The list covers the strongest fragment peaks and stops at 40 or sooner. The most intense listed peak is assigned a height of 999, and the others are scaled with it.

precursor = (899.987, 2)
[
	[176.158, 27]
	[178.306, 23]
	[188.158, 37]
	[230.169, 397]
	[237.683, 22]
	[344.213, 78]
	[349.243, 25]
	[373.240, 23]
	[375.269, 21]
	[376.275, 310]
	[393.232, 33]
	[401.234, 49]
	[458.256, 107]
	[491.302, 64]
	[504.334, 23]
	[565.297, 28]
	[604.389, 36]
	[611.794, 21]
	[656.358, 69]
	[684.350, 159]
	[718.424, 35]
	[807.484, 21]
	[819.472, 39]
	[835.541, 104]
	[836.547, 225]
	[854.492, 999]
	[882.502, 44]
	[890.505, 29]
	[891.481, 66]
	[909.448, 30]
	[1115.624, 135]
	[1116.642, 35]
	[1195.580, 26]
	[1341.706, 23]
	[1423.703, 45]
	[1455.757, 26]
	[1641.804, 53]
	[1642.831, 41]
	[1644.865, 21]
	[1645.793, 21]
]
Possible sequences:
  [+229.1629]-NGGPEPQATNIDK[+229.1629]	very high, 99%
Mods: a TMT 6/10/11-plex tag on the N-terminus and a TMT 6/10/11-plex tag on K13
Chemical formula: C71[13C]8H129N19[15N]2O26
Calculated monoisotopic mass: 1797.9627 Da
Bond coverage: 10 of 12
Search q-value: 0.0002
Protein: Terminal uridylyltransferase 7 (Tut7, Q5BLK4)
Species: Mus musculus
Neutral mass: 1797.959 Da
Order taken from the database: P4-E5, P6-Q7
Labelled peaks: 230.17 = cleaved tag, 344.21 = b1, 373.24 = a2, 376.28 = y1, 401.23 = b2, 458.26 = b3, 491.30 = y2, 604.39 = y3, 656.36 = a5, 684.35 = b5, 718.42 = y4, 819.47 = y5, 890.51 = y6, 891.48 = precursor-NH3^2+, 909.45 = b7, 1115.62 = y8, 1195.58 = b10, 1341.71 = y10, 1423.70 = b12, 1455.76 = y12

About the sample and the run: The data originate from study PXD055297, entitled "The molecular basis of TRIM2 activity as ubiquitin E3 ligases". The study covers Homo sapiens and Mus musculus. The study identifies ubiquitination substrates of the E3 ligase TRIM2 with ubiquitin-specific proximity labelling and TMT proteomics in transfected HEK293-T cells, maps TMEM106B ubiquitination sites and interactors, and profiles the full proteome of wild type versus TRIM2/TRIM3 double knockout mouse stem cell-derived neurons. Experimental condition: method: TMT isobaric labelling, high pH reversed-phase fractionation, nanoLC-MS/MS DDA; fraction: fraction 7. Enzyme used for proteolysis: trypsin. Frag. method: HCD.